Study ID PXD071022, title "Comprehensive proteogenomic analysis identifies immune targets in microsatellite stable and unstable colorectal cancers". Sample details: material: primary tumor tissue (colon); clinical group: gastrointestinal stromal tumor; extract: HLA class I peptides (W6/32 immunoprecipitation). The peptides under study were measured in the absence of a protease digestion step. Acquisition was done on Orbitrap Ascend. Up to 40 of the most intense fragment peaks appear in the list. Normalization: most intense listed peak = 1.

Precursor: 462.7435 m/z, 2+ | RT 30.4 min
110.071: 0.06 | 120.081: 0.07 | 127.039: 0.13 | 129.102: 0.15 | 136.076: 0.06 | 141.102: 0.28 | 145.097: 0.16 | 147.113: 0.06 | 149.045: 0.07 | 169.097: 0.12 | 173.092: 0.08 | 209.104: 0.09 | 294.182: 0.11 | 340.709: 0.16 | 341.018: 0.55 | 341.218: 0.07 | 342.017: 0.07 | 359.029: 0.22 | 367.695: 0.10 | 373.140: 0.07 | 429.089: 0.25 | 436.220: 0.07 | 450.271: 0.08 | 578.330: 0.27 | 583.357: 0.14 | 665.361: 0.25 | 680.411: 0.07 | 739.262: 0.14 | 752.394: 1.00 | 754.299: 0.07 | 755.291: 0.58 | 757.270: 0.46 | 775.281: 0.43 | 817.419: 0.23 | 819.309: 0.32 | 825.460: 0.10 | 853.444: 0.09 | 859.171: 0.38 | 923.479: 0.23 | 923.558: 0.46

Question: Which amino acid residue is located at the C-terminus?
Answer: K = lysine.

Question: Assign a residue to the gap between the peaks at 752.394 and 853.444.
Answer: A residue mass of 101.048, that of threonine (T), matches the observed gap of 101.050.

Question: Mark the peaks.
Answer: {"147.11": "y1", "294.18": "y2", "450.27": "y4", "578.33": "y6", "665.36": "y7", "752.39": "y8", "853.44": "y9", "173.09": "b2", "129.10": "y1-H2O", "367.70": "y8-H2O²⁺", "145.10": "a2", "120.08": "imm(F)"}

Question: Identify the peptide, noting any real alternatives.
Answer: ATSSGAGVFK
P(correct): 0.99
Close rivals: none

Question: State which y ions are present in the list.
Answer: y1, y2, y4, y6, y7, y8 and y9.